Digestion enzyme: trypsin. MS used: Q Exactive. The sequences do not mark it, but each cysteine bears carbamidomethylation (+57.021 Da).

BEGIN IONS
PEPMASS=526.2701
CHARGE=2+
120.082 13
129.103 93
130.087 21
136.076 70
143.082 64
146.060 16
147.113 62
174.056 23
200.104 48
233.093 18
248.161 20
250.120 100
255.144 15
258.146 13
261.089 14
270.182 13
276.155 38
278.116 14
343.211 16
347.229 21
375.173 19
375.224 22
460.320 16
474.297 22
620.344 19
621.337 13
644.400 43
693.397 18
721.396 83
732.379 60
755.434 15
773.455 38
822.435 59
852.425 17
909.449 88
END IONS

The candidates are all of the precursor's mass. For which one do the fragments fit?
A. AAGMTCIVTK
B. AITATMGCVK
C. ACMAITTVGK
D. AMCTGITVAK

Best fit: A
Number of matched b and y ions: 10 for A, 1 for B, 1 for C and 1 for D.

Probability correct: 0.99
Peak identities: y1-H2O (129.103), y1-NH3 (130.087), b2 (143.082), y1 (147.113), b3 (200.104), y2 (248.161), y3 (347.229), TCI internal (375.173), y4 (460.320), y5 (620.344), y6 (721.396), y7 (852.425), y8 (909.449)